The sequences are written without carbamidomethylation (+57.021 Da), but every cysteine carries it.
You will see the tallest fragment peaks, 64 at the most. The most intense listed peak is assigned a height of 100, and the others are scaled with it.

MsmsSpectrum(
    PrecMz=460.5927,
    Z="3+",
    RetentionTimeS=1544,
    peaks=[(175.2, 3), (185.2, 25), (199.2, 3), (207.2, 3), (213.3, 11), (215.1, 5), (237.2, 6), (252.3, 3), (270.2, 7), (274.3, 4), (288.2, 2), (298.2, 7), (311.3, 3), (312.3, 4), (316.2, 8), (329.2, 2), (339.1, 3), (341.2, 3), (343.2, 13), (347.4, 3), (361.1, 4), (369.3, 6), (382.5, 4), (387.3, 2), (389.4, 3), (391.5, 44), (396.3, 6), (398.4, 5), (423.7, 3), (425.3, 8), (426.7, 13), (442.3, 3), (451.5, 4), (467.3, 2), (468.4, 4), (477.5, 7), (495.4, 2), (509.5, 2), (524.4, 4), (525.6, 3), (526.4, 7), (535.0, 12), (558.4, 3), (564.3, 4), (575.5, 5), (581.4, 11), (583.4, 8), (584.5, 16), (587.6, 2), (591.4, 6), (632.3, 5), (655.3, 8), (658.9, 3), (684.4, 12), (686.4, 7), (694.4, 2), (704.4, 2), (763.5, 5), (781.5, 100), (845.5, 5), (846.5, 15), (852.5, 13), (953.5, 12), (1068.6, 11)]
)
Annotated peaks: 175.2 (y1); 288.2 (y2); 389.4 (y3); 526.4 (y4); 583.4 (y5); 684.4 (y6); 781.5 (y7); 391.5 (y7++); 852.5 (y8); 426.7 (y8++); 953.5 (y9); 477.5 (y9++); 1068.6 (y10); 535.0 (y10++); 584.5 (y11++); 213.3 (b2); 312.3 (b3); 270.2 (y2-H2O); 763.5 (y7-H2O); 581.4 (b6-H2O); 185.2 (a2)
First choice: VIVDTAPTGHTLR
Confidence: firm
Alternatives: none close
PTMs: none | Calculated mass: 1378.7569 Da | Precursor mass error: -0.4 ppm | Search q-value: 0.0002 | Residues whose order the peaks leave open: V1-I2

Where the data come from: The sample: run type: fraction series; organism: Candidatus Nanohaloarchaeum antarcticus with Halorubrum lacusprofundi (enrichment co-culture); material: cells (whole cell protein extract); extract: SDS-PAGE gel slice, in-gel trypsin digest; fraction: gel slice 52-95 kDa. Enzyme: trypsin. The experiment used Orbitrap Fusion Lumos as its mass spectrometer. The fragment scans are low resolution (about ±0.5 m/z).